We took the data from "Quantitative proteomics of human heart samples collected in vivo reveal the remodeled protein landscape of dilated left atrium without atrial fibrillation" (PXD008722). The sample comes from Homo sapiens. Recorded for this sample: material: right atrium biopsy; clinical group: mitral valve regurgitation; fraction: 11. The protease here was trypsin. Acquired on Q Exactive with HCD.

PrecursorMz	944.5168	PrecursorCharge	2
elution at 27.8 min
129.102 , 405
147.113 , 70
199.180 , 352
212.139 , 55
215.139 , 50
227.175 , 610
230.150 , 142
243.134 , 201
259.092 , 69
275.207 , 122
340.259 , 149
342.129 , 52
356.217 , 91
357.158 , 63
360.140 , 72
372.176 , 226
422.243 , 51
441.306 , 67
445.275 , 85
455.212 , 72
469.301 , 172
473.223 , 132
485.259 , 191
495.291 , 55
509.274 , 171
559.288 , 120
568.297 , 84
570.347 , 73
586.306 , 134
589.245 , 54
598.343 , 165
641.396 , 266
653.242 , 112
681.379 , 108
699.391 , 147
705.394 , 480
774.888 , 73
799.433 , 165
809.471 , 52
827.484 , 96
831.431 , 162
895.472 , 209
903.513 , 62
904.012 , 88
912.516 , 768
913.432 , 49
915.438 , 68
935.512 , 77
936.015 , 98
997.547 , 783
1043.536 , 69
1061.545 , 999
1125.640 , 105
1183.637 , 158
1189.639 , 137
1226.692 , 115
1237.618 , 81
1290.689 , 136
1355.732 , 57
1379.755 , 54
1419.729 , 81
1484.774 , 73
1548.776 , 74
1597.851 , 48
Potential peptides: {"LIIEETKPC[+57.0215]VPVSM[+15.9949]KK": "firm"}
PTMs: carbamidomethylation on C9 and oxidation on M14
Precursor mass error: -1.0 ppm
Cleavages seen: 11 of 15
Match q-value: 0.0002
Protein's organism: Homo sapiens
Order not fixed by the main ion series: P8-V10, P11-V12
Fragment matches: 129.10 is y1-H2O+ | 147.11 is y1+ | 199.18 is a2+ | 212.14 is internal TK-H2O | 215.14 is internal IE-CO | 227.18 is b2+ | 230.15 is internal TK | 243.13 is internal IE | 259.09 is internal EE | 275.21 is y2+ | 340.26 is b3+ | 342.13 is internal EET-H2O | 356.22 is internal IIE | 357.16 is internal PC[+57.0215]V | 360.14 is internal EET | 372.18 is internal IEE | 422.24 is y3+ | 441.31 is a4+ | 445.28 is y4-CH4SO+ | 469.30 is b4+ | 473.22 is internal IEET | 485.26 is internal IIEE | 509.27 is y4+ | 559.29 is internal PVSM[+15.9949]K | 570.35 is a5+ | 598.34 is b5+ | 641.40 is y6-CH4SO+ | 681.38 is b6-H2O+ | 699.39 is b6+ | 705.39 is y6+ | 774.89 is y13++ | 799.43 is y14-CH4SO++ | 809.47 is b7-H2O+ | 827.48 is b7+ | 831.43 is y14++ | 912.52 is precursor-CH4SO++ | 935.51 is precursor-H2O++ | 936.02 is precursor-H2O++ iso1 | 997.55 is y9-CH4SO+ | 1043.54 is y9-H2O+ | 1061.55 is y9+ | 1125.64 is y10-CH4SO+ | 1183.64 is b10+ | 1189.64 is y10+ | 1226.69 is y11-CH4SO+ | 1290.69 is y11+ | 1355.73 is y12-CH4SO+ | 1379.76 is b12+ | 1419.73 is y12+ | 1484.77 is y13-CH4SO+ | 1548.78 is y13+ | 1597.85 is y14-CH4SO+